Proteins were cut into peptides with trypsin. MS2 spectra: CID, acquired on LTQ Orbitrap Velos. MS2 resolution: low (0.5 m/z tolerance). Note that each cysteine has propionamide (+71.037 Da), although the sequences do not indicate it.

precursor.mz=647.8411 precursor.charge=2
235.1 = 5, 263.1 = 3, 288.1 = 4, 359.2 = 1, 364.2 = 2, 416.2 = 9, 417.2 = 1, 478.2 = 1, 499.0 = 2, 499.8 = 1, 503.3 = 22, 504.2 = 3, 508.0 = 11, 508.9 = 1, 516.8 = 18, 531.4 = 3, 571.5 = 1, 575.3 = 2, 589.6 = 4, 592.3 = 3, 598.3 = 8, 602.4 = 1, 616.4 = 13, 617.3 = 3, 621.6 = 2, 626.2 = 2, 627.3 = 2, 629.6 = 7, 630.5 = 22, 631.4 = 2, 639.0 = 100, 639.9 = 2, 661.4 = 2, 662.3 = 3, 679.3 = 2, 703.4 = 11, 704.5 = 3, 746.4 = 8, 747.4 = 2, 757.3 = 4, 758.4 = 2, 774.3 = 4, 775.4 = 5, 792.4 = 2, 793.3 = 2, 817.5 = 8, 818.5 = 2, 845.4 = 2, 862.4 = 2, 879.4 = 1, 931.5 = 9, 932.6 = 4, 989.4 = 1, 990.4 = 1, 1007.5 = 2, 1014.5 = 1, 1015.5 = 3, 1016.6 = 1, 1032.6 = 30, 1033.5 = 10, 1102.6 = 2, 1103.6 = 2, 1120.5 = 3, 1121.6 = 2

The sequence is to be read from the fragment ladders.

The precursor is at m/z 647.8411, its charge is 2+, and its neutral mass is 1293.668 Da.

y fragments, read from the C-terminus, starting with one water and one proton (19.018):
y2 288.1: +269.1 = a mass that would fit L/I + R
y3 359.2: +71.1 = A
y4 416.2: +57.0 = G
y5 503.3: +87.1 = S
y6 616.4: +113.1 = L/I
y7 703.4: +87.0 = S
y8 817.5: +114.1 = N
y9 931.5: +114.0 = N
y10 1032.6: +101.1 = T
Gap from the last y ion to MH+: 262.1 = a mass that would fit D + F, or D + M(+15.99), or M + M, or V + Y

b series, N-terminal residue first, counted from a proton (1.007):
b2 263.1: +262.1 = a mass that would fit D + F, or D + M(+15.99), or M + M, or V + Y
b3 364.2: +101.1 = T
b5 592.3: +228.1 = a mass that would fit D + L/I, or E + V, or M + P, or N + N
b7 792.4: +200.1 = a mass that would fit A + E, or L/I + S, or T + V
b8 879.4: +87.0 = S
b ion 1007.5: +128.1 = a mass that would fit K/Q, or A + G
b ion 1120.5: +113.0 = L/I
Subtract the last b ion from the whole peptide (MH+, less water): 156.2 = R

Result: [gap 262.1]TNNSLSGALR, incomplete where a mass is shown. Any L could be I.

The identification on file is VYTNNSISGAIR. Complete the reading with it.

- VY: calculated 262.132, observed 262.1
Its calculated mass is 1293.668 Da, and the precursor gives 1293.668.

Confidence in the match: 99%
Ions assigned: 235.1 a2 | 263.1 b2 | 288.1 y2 | 359.2 y3 | 364.2 b3 | 416.2 y4 | 417.2 y4 M+1 | 503.3 y5 | 504.2 y5 M+1 | 508.0 y10-18^2 | 516.8 y10^2 | 575.3 b5-17 | 592.3 b5 | 616.4 y6 | 617.3 y6 M+1 | 639.0 prec-18^2 | 662.3 b6-17 | 703.4 y7 | 704.5 y7 M+1 | 774.3 b7-18 | 775.4 b7-17 | 792.4 b7 | 793.3 b7 M+1 | 817.5 y8 | 818.5 y8 M+1 | 862.4 b8-17 | 879.4 b8 | 931.5 y9 | 932.6 y9 M+1 | 1007.5 b10 | 1015.5 y10-17 | 1016.6 y10-17 M+1 | 1032.6 y10 | 1033.5 y10 M+1 | 1103.6 b11-17 | 1120.5 b11 | 1121.6 b11 M+1